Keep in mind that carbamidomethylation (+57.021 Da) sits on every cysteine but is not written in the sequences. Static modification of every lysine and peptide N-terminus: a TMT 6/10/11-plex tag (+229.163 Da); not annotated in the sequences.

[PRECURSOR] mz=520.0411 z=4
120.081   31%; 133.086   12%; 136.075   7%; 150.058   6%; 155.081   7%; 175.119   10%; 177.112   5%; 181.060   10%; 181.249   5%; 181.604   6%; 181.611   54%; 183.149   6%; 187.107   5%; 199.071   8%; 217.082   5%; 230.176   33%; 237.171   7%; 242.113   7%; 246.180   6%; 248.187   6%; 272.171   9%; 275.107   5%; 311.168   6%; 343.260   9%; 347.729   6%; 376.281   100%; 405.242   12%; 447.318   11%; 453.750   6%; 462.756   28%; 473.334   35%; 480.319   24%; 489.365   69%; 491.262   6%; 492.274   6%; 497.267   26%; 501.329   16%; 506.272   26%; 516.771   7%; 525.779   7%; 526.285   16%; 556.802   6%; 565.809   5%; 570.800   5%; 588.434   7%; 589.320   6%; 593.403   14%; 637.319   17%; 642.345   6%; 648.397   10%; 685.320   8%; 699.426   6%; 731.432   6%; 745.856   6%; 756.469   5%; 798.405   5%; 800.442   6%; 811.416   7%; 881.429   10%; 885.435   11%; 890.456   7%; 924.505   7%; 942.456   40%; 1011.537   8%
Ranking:
1. IHLTDDSFDTDVLK | 99%
Mods: only the fixed ones | Chemical formula: C87[13C]8H151N19[15N]2O30 | Monoisotopic mass: 2076.1145 Da | Cleavages seen: 11 of 13 | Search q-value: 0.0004 | Protein: Thioredoxin 1 (trxA, P0AA27) | Organism: Escherichia coli | Neutral mass: 2076.135 Da | Cleavage: one end was not made by the enzyme | Residues whose order the peaks leave open: F8-D9, T10-D11
Fragment ions:
120.081 immonium F
199.071 int(TD-H2O)
217.082 int(TD)
343.260 b1
347.729 b4^2
376.281 y1
405.242 b5^2
453.750 b6-H2O^2
462.756 b6^2
480.319 b2
489.365 y2
497.267 b7-H2O^2
506.272 b7^2
570.800 b8-H2O^2
588.434 y3
593.403 b3
637.319 b9^2
924.505 b6
1011.537 b7

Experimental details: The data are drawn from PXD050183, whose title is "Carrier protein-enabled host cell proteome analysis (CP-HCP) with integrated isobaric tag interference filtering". Organism(s): Escherichia coli. The sample: strain: DH5-alpha; material: cell lysate digest; medium: LB broth. Peptides were generated by digestion with trypsin. MS instrument: Orbitrap Fusion | fragmentation: HCD.